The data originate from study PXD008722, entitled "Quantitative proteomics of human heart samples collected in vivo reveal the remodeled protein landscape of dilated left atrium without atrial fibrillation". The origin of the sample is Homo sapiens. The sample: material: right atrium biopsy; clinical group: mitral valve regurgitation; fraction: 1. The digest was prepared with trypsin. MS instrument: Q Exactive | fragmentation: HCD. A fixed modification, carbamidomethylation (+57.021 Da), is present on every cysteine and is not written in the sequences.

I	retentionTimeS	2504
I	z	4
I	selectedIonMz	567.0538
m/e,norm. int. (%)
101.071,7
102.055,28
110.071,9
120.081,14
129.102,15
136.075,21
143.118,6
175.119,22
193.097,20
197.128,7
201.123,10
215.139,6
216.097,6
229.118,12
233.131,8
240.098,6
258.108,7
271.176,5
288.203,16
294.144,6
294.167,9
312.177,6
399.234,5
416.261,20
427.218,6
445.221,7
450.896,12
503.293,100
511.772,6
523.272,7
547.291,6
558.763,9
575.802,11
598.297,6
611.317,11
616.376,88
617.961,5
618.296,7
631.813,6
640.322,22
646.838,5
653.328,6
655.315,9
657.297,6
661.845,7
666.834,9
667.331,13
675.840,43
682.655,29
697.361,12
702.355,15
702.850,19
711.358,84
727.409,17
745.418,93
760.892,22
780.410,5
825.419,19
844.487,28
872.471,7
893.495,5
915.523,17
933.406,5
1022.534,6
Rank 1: HRTQKEIEQEAAVELSQLR
Reliability: 0.99
Close rivals: none close
Modified residues: none
Monoisotopic mass: 2264.1873 Da
Intensity explained: 77%
Bond coverage: 15 of 18
Protein match: Cytochrome b-c1 complex subunit Rieske, mitochondrial (UQCRFS1, P47985)
Precursor neutral mass: 2264.186 Da
Order not fixed by the main ion series: H1-R2, T3-Q4, K5-E6
Peak labels: 175.119 is y_1 +R, 288.203 is y_2 +L, 416.261 is y_3 +Q, 503.293 is y_4 +S, 616.376 is y_5 +L, 745.418 is y_6 +E, 844.487 is y_7 +V, 915.523 is y_8 +A, 294.167 is b_2 +HR, 523.272 is b_4 +TQ, 780.410 is b_6 +KE, 893.495 is b_7 +I, 1022.534 is b_8 +E, 511.772 is b_8 2+, 575.802 is b_9 2+ +Q, 640.322 is b_10 2+ +E, 427.218 is b_10 3+, 675.840 is b_11 2+ +A, 450.896 is b_11 3+, 711.358 is b_12 2+ +A, 760.892 is b_13 2+ +V, 825.419 is b_14 2+ +E, 271.176 is y_2-NH3, 399.234 is y_3-NH3, 727.409 is y_6-H2O, 631.813 is b_10-NH3 2+, 666.834 is b_11-H2O 2+, 667.331 is b_11-NH3 2+, 702.355 is b_12-H2O 2+, 702.850 is b_12-NH3 2+, 201.123 is int LS, 216.097 is int SQ, 229.118 is int VE, 240.098 is int EQ-H2O, 258.108 is int EQ, 101.071 is Q immonium, 102.055 is E immonium, 110.071 is H immonium